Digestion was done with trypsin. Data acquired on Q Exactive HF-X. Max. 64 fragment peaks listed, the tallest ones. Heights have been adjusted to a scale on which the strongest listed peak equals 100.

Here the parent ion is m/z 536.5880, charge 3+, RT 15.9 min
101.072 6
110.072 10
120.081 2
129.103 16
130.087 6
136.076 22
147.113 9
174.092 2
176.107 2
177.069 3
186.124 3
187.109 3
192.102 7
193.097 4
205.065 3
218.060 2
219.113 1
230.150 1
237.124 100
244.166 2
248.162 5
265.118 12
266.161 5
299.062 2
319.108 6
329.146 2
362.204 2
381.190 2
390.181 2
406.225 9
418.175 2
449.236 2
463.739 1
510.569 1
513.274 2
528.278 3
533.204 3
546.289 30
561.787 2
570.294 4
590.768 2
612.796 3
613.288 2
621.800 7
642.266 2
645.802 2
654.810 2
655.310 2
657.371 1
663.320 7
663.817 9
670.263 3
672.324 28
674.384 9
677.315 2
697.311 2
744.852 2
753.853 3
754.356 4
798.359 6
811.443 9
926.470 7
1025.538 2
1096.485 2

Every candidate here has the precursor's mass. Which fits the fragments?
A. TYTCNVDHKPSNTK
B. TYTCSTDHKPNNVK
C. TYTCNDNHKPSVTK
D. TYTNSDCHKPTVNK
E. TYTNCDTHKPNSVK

It's A: TYTCNVDHKPSNTK. Per candidate, the matched b and y ions number 17 for A, 6 for B, 10 for C, 7 for D and 7 for E.

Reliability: confident, 99%
Annotated peaks: 110.072 (immonium H), 129.103 (y1-H2O), 130.087 (y1-NH3), 136.076 (immonium Y), 147.113 (y1), 177.069 (internal TC-CO), 205.065 (internal TC), 218.060 (internal CN), 230.150 (y2-H2O), 237.124 (a2), 248.162 (y2), 265.118 (b2), 266.161 (internal HK), 319.108 (internal TCN), 329.146 (internal NVD), 362.204 (y3), 381.190 (internal DHK), 406.225 (y7^2+), 418.175 (internal TCNV), 449.236 (y4), 463.739 (y8^2+), 513.274 (y9^2+), 528.278 (y5-H2O), 546.289 (y5), 561.787 (y10-NH3^2+), 570.294 (y10^2+), 612.796 (y11-H2O^2+), 613.288 (y11-NH3^2+), 621.800 (y11^2+), 663.320 (y12-H2O^2+), 663.817 (y12-H2O^2+ isotope), 672.324 (y12^2+), 674.384 (y6), 744.852 (y13-H2O^2+), 753.853 (y13^2+), 754.356 (y13^2+ isotope), 811.443 (y7), 926.470 (y8), 1025.538 (y9)